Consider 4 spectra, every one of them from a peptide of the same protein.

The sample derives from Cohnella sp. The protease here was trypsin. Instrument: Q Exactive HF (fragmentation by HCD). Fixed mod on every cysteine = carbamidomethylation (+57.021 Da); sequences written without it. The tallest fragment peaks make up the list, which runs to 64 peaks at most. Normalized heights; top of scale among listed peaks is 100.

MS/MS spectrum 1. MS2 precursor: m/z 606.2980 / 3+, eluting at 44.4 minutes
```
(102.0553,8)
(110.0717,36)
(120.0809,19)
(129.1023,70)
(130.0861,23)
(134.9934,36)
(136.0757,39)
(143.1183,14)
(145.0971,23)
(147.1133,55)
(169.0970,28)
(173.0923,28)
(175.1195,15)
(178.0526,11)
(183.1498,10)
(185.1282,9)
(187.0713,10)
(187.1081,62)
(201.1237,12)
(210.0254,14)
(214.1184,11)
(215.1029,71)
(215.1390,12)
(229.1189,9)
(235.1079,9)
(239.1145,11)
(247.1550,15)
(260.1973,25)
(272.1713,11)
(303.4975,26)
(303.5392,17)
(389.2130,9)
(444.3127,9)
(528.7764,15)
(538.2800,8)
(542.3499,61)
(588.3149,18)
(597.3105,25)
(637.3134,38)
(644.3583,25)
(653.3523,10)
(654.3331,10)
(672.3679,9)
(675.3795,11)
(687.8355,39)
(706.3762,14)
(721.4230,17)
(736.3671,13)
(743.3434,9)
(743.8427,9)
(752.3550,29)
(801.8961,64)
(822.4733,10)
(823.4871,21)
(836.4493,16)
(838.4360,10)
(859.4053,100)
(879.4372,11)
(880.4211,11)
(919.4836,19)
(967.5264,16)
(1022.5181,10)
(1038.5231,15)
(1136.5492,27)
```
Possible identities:
1. VDVETHGGGEDYNALLK (99%)
Marked peaks: immonium E = 102.0553 | immonium H = 110.0717 | y1-H2O = 129.1023 | y1-NH3 = 130.0861 | immonium Y = 136.0757 | y1 = 147.1133 | int. AL = 185.1282 | int. GE = 187.0713 | a2 = 187.1081 | int. VE-CO = 201.1237 | b2 = 215.1029 | int. VE = 229.1189 | int. TH = 239.1145 | y2 = 260.1973 | y4 = 444.3127 | y12^2 = 637.3134 | y13^2 = 687.8355 | y6 = 721.4230 | y14-H2O^2 = 743.3434 | y14-NH3^2 = 743.8427 | y14^2 = 752.3550 | y15^2 = 801.8961 | y7 = 836.4493 | y16^2 = 859.4053 | y9 = 1022.5181 | y11 = 1136.5492

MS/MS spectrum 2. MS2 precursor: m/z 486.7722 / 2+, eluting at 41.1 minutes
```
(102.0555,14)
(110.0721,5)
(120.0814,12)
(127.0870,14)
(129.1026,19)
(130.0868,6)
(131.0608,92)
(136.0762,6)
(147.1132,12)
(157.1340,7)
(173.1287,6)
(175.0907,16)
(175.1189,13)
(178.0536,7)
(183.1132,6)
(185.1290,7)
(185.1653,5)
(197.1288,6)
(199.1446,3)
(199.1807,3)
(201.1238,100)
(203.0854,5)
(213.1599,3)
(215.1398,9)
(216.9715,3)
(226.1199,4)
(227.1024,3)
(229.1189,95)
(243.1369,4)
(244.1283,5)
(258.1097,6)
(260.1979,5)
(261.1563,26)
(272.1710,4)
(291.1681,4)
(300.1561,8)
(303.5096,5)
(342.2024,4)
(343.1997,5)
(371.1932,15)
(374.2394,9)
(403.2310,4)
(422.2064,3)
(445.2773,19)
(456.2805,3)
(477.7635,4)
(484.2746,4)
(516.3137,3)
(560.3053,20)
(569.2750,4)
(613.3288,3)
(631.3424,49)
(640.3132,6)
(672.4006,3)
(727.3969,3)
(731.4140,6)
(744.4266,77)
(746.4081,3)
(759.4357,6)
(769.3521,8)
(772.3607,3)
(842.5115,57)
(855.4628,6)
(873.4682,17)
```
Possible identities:
1. VEIADALNK (99%)
Marked peaks: immonium E = 102.0555 | y1-H2O = 129.1026 | y1-NH3 = 130.0868 | y1 = 147.1132 | int. IA-CO = 157.1340 | int. IA = 185.1290 | a2 = 201.1238 | int. EI-CO = 215.1398 | b2 = 229.1189 | int. EI = 243.1369 | y2-NH3 = 244.1283 | int. ADA = 258.1097 | y2 = 261.1563 | int. IAD = 300.1561 | b3 = 342.2024 | int. IADA = 371.1932 | y3 = 374.2394 | y4 = 445.2773 | parent-H2O^2 = 477.7635 | y5 = 560.3053 | y6-H2O = 613.3288 | y6 = 631.3424 | y7-NH3 = 727.3969 | y7 = 744.4266 | y8-H2O = 855.4628 | y8 = 873.4682

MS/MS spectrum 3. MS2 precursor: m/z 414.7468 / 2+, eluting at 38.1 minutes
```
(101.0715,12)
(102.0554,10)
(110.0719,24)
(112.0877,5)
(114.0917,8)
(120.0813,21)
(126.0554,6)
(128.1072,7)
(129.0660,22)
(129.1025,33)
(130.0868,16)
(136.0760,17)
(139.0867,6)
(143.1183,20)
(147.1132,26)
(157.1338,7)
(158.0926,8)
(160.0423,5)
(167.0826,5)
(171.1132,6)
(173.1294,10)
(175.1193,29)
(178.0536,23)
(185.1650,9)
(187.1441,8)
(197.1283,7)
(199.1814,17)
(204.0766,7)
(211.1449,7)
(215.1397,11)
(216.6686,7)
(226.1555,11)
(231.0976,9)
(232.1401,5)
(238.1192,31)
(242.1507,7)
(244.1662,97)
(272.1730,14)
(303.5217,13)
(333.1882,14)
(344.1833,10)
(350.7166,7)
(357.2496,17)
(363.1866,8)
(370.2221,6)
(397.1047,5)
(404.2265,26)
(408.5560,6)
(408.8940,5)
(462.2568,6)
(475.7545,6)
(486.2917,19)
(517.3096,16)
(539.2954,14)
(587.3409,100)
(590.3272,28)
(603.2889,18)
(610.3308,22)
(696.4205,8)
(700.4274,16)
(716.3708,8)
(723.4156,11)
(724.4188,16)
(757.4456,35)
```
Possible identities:
1. AGITELPK (99%)
Marked peaks: a2 = 101.0715 | immonium E = 102.0554 | b2 = 129.0660 | y1-H2O = 129.1025 | y1-NH3 = 130.0868 | y1 = 147.1132 | y2-H2O = 226.1555 | b3 = 242.1507 | y2 = 244.1662 | int. ITE = 344.1833 | y6^2 = 350.7166 | y3 = 357.2496 | y7-H2O^2 = 370.2221 | y4 = 486.2917 | y5 = 587.3409 | y6 = 700.4274 | y7 = 757.4456

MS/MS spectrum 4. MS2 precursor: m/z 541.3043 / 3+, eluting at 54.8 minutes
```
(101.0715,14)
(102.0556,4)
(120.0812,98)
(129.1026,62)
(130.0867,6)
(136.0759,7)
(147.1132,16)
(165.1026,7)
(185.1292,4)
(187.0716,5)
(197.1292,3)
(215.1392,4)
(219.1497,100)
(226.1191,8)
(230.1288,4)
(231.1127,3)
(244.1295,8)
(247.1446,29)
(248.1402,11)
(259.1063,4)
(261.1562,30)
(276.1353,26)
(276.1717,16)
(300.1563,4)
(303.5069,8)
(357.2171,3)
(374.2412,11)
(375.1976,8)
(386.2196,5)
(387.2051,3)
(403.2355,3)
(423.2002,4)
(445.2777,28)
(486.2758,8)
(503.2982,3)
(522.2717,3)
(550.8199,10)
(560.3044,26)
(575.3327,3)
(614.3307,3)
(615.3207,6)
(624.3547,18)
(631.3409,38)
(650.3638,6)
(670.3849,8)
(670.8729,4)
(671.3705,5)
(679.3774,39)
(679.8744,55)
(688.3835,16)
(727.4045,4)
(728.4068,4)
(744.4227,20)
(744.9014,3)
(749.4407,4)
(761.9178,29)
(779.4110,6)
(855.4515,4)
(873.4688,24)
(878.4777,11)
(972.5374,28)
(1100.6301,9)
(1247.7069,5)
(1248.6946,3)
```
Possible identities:
1. VFQFKVEIADALNK (99%)
Marked peaks: immonium Q = 101.0715 | immonium E = 102.0556 | immonium F = 120.0812 | y1-H2O = 129.1026 | y1-NH3 = 130.0867 | y1 = 147.1132 | int. IA = 185.1292 | int. AD = 187.0716 | a2 = 219.1497 | y2-NH3 = 244.1295 | b2 = 247.1446 | int. FQ-CO = 248.1402 | y2 = 261.1562 | int. FQ = 276.1353 | int. FK = 276.1717 | int. IAD = 300.1563 | y3-NH3 = 357.2171 | y3 = 374.2412 | int. FQF = 423.2002 | y4 = 445.2777 | int. QFKV = 503.2982 | b4 = 522.2717 | y10^2 = 550.8199 | y5 = 560.3044 | y11^2 = 624.3547 | y6 = 631.3409 | b5 = 650.3638 | y12-H2O^2 = 679.3774 | y12-NH3^2 = 679.8744 | y12^2 = 688.3835 | y7-NH3 = 727.4045 | y7 = 744.4227 | b6 = 749.4407 | y13^2 = 761.9178 | y8-H2O = 855.4515 | y8 = 873.4688 | b7 = 878.4777 | y9 = 972.5374 | y10 = 1100.6301 | y11 = 1247.7069

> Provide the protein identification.
Extracellular solute-binding protein (KB449_26640, A0ABT6TP79, Cohnella hashimotonis).

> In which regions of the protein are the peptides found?
VFQFKVEIADALNK (62-75), VEIADALNK (67-75), VDVETHGGGEDYNALLK (88-104), AGITELPK (179-186).

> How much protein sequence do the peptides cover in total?
Covered: 39 of 439 residues = 9%.